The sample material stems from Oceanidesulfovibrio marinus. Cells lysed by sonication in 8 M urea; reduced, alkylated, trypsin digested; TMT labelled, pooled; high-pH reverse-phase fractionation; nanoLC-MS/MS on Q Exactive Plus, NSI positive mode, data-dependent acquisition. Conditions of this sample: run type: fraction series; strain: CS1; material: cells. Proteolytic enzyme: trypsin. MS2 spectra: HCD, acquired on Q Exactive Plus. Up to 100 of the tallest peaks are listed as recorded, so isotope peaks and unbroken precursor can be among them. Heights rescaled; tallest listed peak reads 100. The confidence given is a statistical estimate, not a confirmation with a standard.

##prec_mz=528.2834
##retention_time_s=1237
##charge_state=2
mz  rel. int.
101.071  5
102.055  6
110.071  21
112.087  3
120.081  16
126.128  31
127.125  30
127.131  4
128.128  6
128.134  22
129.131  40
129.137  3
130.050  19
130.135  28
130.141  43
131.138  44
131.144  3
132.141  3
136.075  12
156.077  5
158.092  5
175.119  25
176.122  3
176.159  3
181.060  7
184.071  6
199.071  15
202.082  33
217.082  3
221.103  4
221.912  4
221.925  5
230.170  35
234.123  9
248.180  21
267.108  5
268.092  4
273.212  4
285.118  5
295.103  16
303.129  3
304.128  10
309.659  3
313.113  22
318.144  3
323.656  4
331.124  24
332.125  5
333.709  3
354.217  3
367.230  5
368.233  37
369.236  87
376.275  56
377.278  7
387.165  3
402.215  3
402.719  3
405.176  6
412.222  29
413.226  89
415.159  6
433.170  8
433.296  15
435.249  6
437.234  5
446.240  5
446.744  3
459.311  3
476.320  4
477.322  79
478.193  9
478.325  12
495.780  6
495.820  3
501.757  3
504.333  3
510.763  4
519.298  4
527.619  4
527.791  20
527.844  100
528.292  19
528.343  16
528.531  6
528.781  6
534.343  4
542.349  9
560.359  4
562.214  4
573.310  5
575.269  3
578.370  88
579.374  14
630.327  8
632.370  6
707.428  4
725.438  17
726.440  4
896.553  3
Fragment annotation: 376.275: y_1 +K[TMT6plex]; 477.322: y_2 +T; 578.370: y_3 +T; 725.438: y_4 +F; 217.082: b_2 +[Acetyl]-SS; 331.124: b_3 +N; 478.193: b_4 +F; 459.311: y_2-H2O; 560.359: y_3-H2O; 707.428: y_4-H2O; 354.217: y_4-H2O++; 199.071: b_2-H2O; 313.113: b_3-H2O; 562.214: b_5-NH3; 102.055: a_1; 303.129: a_3; 120.081: immonium F; 230.170: cleaved tag; 126.128: reporter; 127.125: reporter; 127.131: reporter; 128.128: reporter; 128.134: reporter; 129.131: reporter; 129.137: reporter; 130.135: reporter; 130.141: reporter; 131.138: reporter; 131.144: reporter; 132.141: reporter 13C; 332.125: b_3 13C; 377.278: y_1 13C; 478.325: y_2 13C; 579.374: y_3 13C; 726.440: y_4 13C
Best candidate: [Acetyl]-SSNFTTK[TMT6plex] [0.99]
Modified residues: acetylation on the N-terminus and a TMT 6/10/11-plex tag on K7 | Mass error: +2.3 ppm | Intensity explained: 47% | Order taken from the database: S1-S2